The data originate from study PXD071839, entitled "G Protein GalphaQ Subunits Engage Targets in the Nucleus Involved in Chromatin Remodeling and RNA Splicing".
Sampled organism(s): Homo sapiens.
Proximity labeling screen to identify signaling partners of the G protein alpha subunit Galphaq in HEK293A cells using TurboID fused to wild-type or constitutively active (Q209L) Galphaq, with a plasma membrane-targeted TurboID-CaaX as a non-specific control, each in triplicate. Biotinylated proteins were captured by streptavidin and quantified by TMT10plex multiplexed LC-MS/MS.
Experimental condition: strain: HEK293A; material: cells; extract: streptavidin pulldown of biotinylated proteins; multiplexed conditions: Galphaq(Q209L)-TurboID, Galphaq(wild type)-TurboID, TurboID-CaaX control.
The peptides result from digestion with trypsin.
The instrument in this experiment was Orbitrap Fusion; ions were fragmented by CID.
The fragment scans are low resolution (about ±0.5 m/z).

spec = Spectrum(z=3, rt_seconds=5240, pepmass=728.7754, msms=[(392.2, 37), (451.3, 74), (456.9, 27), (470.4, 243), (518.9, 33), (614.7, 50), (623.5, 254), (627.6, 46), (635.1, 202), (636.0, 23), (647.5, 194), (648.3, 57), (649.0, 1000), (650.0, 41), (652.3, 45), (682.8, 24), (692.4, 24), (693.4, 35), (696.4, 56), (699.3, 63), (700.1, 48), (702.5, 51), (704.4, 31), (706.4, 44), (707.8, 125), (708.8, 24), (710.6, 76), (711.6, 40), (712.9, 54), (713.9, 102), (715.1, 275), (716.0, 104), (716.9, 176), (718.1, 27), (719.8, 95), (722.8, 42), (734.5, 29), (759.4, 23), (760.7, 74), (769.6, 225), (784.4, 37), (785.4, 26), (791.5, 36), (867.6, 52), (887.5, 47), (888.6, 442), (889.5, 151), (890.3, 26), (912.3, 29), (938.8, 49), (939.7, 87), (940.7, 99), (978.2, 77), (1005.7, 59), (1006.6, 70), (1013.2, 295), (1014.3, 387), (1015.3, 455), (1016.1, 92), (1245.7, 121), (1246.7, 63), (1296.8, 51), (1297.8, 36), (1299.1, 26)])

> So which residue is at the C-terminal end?
Lysine, K.

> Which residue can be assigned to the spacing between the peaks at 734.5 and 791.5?
That is a gap of 57.0, so it matches glycine (G) (residue mass 57.0).

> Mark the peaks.
451.3 y1 +K(+304.21)
647.5 y3 +PV
734.5 y4 +S
791.5 y5 +G
888.6 y6 +P
1245.7 y9 +PPY
623.5 y9²⁺
939.7 b3 +(+304.21)-TTK(+304.21)
470.4 b3²⁺
518.9 b4²⁺ +P
1296.8 b6 +PY
649.0 b6²⁺
769.6 b9²⁺ +PGS
867.6 b11²⁺ +PV
716.9 b8-H2O²⁺
648.3 y3 isotope
889.5 y6 isotope
1246.7 y9 isotope
1297.8 b6 isotope

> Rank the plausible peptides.
(+304.21)-TTK(+304.21)PPYPGSPVK(+304.21), almost certain, 99%

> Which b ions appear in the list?
b3, b4, b6, b9 and b11.

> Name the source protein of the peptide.
MAP7 domain-containing protein 2 (MAP7D2, Q96T17), residues 307 to 318.

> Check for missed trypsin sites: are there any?
There are none.

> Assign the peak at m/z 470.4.
The peak at m/z 470.4 is assigned to b3²⁺, which represents the first 3 residues (TTK), charge 2+.